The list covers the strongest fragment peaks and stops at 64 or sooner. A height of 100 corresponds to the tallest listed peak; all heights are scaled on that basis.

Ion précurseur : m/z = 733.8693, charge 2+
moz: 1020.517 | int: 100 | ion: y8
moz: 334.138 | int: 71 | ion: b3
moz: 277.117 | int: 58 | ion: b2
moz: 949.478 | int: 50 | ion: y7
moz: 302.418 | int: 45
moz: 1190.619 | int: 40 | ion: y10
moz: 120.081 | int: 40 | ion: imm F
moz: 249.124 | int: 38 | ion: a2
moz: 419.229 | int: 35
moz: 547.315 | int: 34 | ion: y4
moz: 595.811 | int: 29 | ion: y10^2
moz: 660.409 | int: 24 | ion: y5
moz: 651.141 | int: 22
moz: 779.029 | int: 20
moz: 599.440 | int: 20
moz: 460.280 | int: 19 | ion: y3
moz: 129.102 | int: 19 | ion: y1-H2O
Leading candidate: FEGIAC(+57.02)EISK(+57.02)QK
Probability: 70%
Other contenders: none found
Neutral mass: 1465.724 Da

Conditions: Source species: Homo sapiens. Recorded for this sample: material: synovial fluid; clinical group: knee osteoarthritis. Proteins were proteolysed with trypsin. Instrument and fragmentation method: Q Exactive HF-X, HCD.